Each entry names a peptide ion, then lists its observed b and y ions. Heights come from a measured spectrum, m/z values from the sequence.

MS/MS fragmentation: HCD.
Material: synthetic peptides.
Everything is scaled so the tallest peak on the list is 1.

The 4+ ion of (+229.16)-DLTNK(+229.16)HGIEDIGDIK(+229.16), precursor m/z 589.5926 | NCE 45
345.1971   0.19 <b1>;
376.2757   0.63 <y1>;
389.9011   0.15 <b6 3+>;
408.9082   0.24 <b7 3+>;
446.6029   0.02 <b8 3+>;
458.2812   0.15 <b2>;
489.3598   0.35 <y2>;
489.6171   0.02 <b9 3+>;
515.8185   1.00 <b5 2+>;
527.9594   0.07 <b10 3+>;
559.3289   0.10 <b3>;
584.3480   0.12 <b6 2+>;
604.3867   0.10 <y3>;
612.8587   0.12 <b7 2+>;
661.4082   0.31 <y4>;
669.4007   0.02 <b8 2+>;
673.3718   0.10 <b4>;
733.9220   0.04 <b9 2+>;
774.4922   0.05 <y5>;
791.4355   0.08 <b10 2+>;
889.5192   0.03 <y6>;
1018.5618   0.02 <y7>

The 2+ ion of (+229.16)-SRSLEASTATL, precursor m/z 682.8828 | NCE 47
132.1019   0.46 <y1>;
233.1496   0.63 <y2>;
317.2022   0.15 <b1>;
401.7346   1.00 <b5 2+>;
437.2532   0.36 <b6 2+>;
473.3033   0.17 <b2>;
480.7692   0.55 <b7 2+>;
531.2931   0.31 <b8 2+>;
560.3354   0.06 <b3>;
566.8116   0.05 <b9 2+>;
617.3354   0.03 <b10 2+>;
673.4194   0.06 <b4>;
802.4620   0.32 <b5>;
805.4302   0.02 <y8>;
873.4991   0.09 <b6>;
960.5312   0.09 <b7>;
1061.5789   0.08 <b8>

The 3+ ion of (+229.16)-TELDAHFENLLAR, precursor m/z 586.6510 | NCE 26
175.1190   0.06 <y1>;
246.1561   0.02 <y2>;
359.2401   0.03 <y3>;
431.7427   0.01 <y7 2+>;
448.7374   0.49 <b6 2+>;
460.2605   0.04 <b2>;
472.3242   0.04 <y4>;
500.2722   0.23 <y8 2+>;
522.2716   0.15 <b7 2+>;
535.7907   1.00 <y9 2+>;
573.3445   0.01 <b3>;
643.8144   0.09 <b9 2+>;
649.8462   0.03 <y11 2+>;
688.3715   0.81 <b4>;
700.3564   0.09 <b10 2+>;
715.4097   0.29 <y6>;
756.8984   0.05 <b11 2+>;
759.4086   0.39 <b5>;
792.4170   0.04 <b12 2+>;
862.4781   0.51 <y7>;
896.4675   0.03 <b6>;
999.5370   0.02 <y8>

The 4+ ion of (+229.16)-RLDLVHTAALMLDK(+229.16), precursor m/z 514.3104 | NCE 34
302.6970   0.03 <y3 2+>;
307.6948   0.02 <b3 2+>;
321.8694   0.04 <b6 3+>;
355.5520   0.13 <b7 3+>;
364.2368   0.02 <b4 2+>;
368.2173   0.02 <y4 2+>;
376.2757   0.33 <y1>;
379.2310   0.24 <b8 3+>;
402.9101   0.61 <b9 3+>;
413.7710   0.02 <b5 2+>;
440.6047   0.09 <b10 3+>;
482.3005   0.13 <b6 2+>;
491.3027   0.68 <y2>;
532.8243   0.08 <b7 2+>;
568.3429   0.25 <b8 2+>;
603.8615   1.00 <b9 2+>;
604.3867   0.97 <y3>;
614.3823   0.02 <b3>;
660.4035   0.51 <b10 2+>;
725.9237   0.08 <b11 2+>;
735.4272   0.17 <y4>;
826.5348   0.01 <b5>;
848.5113   0.03 <y5>;
919.5484   0.01 <y6>

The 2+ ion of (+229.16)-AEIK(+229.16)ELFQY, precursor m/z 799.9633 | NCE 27
301.2073   0.08 <b1>;
310.1397   0.06 <y2>;
430.2499   0.12 <b2>;
450.7996   0.07 <b4 2+>;
457.2082   0.03 <y3>;
515.3209   0.22 <b5 2+>;
543.3340   0.06 <b3>;
571.8629   0.36 <b6 2+>;
645.3971   0.53 <b7 2+>;
709.4264   1.00 <b8 2+>;
900.5919   0.02 <b4>;
1056.5928   0.04 <y6>;
1142.7185   0.03 <b6>;
1169.6768   0.04 <y7>;
1289.7870   0.05 <b7>;
1298.7194   0.03 <y8>

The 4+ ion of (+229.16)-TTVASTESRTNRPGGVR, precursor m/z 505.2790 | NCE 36
175.1190   0.37 <y1>;
243.1452   0.16 <y5 2+>;
331.2179   0.11 <b1>;
367.2075   1.00 <y10 3+>;
378.2172   0.05 <y7 2+>;
388.2303   0.11 <y4>;
410.2217   0.05 <y11 3+>;
428.7410   0.16 <y8 2+>;
432.2656   0.58 <b2>;
485.2831   0.74 <y5>;
511.9443   0.47 <b12 3+>;
531.3340   0.68 <b3>;
563.2993   0.21 <y16 3+>;
582.3095   0.11 <b15 3+>;
602.3711   0.37 <b4>;
615.3323   0.16 <b16 3+>;
665.3527   0.05 <y12 2+>;
689.4031   0.16 <b5>;
708.8688   0.11 <y13 2+>;
744.3873   0.16 <y14 2+>;
790.4508   0.11 <b6>;
793.9215   0.05 <y15 2+>;
844.4454   0.11 <y16 2+>;
919.4934   0.21 <b7>

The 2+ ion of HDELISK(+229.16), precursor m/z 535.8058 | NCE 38
253.0931   0.86 <b2>;
376.2757   1.00 <y1>;
382.1357   0.35 <b3>;
463.3078   0.90 <y2>;
495.2198   0.22 <b4>;
576.3918   0.48 <y3>;
608.3038   0.10 <b5>;
689.4759   0.24 <y4>;
818.5185   0.38 <y5>;
933.5454   0.41 <y6>

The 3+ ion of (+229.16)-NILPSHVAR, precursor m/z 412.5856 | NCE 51
175.1190   0.18 <y1>;
241.6453   0.01 <y4 2+>;
246.1561   0.06 <y2>;
344.2131   1.00 <b1>;
345.2245   0.18 <y3>;
457.2972   0.15 <b2>;
482.2834   0.02 <y4>;
569.3154   0.02 <y5>;
570.3813   0.02 <b3>;
666.3682   0.01 <y6>

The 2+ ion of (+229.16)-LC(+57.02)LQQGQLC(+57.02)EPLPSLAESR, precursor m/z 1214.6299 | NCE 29
175.1190   0.22 <y1>;
262.1510   0.57 <y2>;
343.2543   0.52 <b1>;
391.1936   0.14 <y3>;
462.2307   0.22 <y4>;
503.2849   0.48 <b2>;
575.3148   0.10 <y5>;
616.3690   0.38 <b3>;
662.3468   0.08 <y6>;
744.4276   0.57 <b4>;
759.3995   1.00 <y7>;
872.4861   0.55 <y8>;
929.5076   0.19 <b6>;
969.5364   0.92 <y9>;
1057.5662   0.39 <b7>;
1098.5790   0.18 <y10>;
1170.6503   0.35 <b8>;
1258.6096   0.26 <y11>;
1330.6809   0.15 <b9>;
1371.6937   0.19 <y12>;
1459.7235   0.36 <b10>;
1499.7522   0.05 <y13>;
1556.7762   0.26 <y14>;
1669.8604   0.22 <b12>;
1684.8323   0.10 <y15>;
1925.9750   0.03 <y17>

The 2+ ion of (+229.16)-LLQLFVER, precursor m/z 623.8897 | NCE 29
175.1190   1.00 <y1>;
343.2543   0.50 <b1>;
456.3383   0.25 <b2>;
584.3969   0.25 <b3>;
697.4810   0.50 <b4>;
791.4410   0.25 <y6>;
844.5494   0.50 <b5>;
904.5251   0.75 <y7>;
943.6178   0.50 <b6>;
1072.6604   0.75 <b7>

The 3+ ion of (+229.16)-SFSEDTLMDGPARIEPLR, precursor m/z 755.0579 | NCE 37
175.1190   0.21 <y1>;
317.2022   0.05 <b1>;
385.2558   0.17 <y3>;
464.2707   0.04 <b2>;
476.2903   0.01 <y8 2+>;
504.8011   1.00 <y9 2+>;
514.2984   0.02 <y4>;
551.3027   0.03 <b3>;
627.3824   0.05 <y5>;
680.3453   0.04 <b4>;
734.9007   0.09 <y13 2+>;
792.4141   0.01 <y14 2+>;
795.3722   0.16 <b5>;
818.8956   0.02 <b13 2+>;
896.4199   0.09 <b6>;
900.4515   0.01 <y16 2+>;
939.9589   0.05 <b15 2+>;
973.9857   0.01 <y17 2+>;
1008.5949   0.04 <y9>;
1009.5040   0.04 <b7>;
1045.0273   0.03 <b17 2+>;
1140.5444   0.01 <b8>;
1255.5714   0.10 <b9>